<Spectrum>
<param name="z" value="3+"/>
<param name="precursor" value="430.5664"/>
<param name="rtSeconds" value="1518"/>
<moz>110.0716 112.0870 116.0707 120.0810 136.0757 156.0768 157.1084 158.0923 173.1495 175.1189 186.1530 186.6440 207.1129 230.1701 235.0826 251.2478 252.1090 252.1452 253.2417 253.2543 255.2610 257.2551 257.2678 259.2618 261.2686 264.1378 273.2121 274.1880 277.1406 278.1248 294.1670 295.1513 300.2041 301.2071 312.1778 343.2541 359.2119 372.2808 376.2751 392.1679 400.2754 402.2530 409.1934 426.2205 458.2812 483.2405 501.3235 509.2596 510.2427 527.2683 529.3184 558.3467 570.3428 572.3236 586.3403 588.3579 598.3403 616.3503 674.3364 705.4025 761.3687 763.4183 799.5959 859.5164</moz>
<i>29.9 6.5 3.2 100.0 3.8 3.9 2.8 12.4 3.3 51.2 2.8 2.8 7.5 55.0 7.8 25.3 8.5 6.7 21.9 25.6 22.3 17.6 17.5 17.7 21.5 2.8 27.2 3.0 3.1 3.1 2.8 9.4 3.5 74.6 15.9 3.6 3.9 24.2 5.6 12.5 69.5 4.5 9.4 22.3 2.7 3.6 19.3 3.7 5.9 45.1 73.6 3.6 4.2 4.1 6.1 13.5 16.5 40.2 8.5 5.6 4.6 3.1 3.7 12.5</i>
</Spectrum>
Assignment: [+229.1629]-AVESFTNHR
Est. probability: 99%
Mods: a TMT 6/10/11-plex tag on the N-terminus; Chemical formula: C53[13C]4H89N16[15N]O17; Calculated monoisotopic mass: 1288.6727 Da; Precursor mass error: +3.6 ppm; Bond coverage: 8 of 8; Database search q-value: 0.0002; Protein match: Uncharacterized protein (KIW84_058251, A0A9D5AP42); Position in protein: 56-64; Protein's organism: Pisum sativum; Precursor neutral mass: 1288.677 Da
Peak annotations: {"120.0810": "Imm-F", "301.2071": "b1", "529.3184": "b3", "400.2754": "b2", "230.1701": "intact tag", "175.1189": "y1", "527.2683": "y4", "616.3503": "b4", "110.0716": "Imm-H", "273.2121": "a1", "372.2808": "a2", "426.2205": "y3", "501.3235": "a3", "598.3403": "b4-18", "312.1778": "y2", "588.3579": "a4", "158.0923": "y1-17", "295.1513": "y2-17", "409.1934": "y3-17", "252.1090": "int. NH", "674.3364": "y5", "112.0870": "Imm-R-17", "510.2427": "y4-17", "761.3687": "y6", "509.2596": "y4-18", "763.4183": "b5", "157.1084": "y1-18", "294.1670": "y2-18", "264.1378": "y4^2"}

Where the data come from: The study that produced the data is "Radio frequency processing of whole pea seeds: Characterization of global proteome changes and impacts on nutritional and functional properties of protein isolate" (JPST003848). Origin (species): Lathyrus oleraceus subsp. oleraceus. Sample conditions: material: seed protein isolate. The proteins had been digested by trypsin. Spectrometer: Q Exactive.